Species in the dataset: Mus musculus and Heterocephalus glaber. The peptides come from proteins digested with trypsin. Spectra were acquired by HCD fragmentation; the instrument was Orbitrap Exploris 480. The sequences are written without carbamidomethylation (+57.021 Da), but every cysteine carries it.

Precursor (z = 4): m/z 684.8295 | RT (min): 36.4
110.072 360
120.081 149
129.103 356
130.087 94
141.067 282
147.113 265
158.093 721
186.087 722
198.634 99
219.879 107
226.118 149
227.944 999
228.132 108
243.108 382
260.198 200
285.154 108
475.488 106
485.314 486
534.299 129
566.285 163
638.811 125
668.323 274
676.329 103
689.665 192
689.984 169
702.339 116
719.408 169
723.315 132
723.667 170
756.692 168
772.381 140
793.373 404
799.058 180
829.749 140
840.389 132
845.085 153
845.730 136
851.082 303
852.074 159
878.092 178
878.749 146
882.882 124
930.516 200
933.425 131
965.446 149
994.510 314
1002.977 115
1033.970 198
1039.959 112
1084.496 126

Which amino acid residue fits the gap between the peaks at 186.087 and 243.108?
Delta = 57.021; match: glycine (G) (residue mass 57.021).

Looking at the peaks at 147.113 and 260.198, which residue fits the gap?
A difference of 113.085 is observed; it matches leucine or isoleucine (L/I), residue mass 113.084.

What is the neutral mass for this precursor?
That works out to 2735.289 Da: (m/z − 1.00728) × 4.

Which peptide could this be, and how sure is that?
1. NAGVQVTHNHVEDGFHGAM(ox)SFPQLK [0.99]

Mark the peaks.
110.072 (imm. H) | 120.081 (imm. F) | 129.103 (y1-H2O) | 130.087 (y1-NH3) | 147.113 (y1) | 158.093 (a2) | 186.087 (b2) | 226.118 (internal PQ) | 228.132 (internal VQ) | 243.108 (b3) | 260.198 (y2) | 285.154 (internal GVQ) | 485.314 (y4) | 566.285 (y10++) | 668.323 (y12++) | 689.665 (y18+++) | 719.408 (y6) | 799.058 (y21+++) | 851.082 (y23+++) | 965.446 (y17++) | 994.510 (y9) | 1033.970 (y18++) | 1084.496 (y19++)

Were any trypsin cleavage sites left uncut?
No site was missed.

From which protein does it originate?
Arylacetamide deacetylase (LOC101706048, G5C109, Heterocephalus glaber), residues 358 to 382.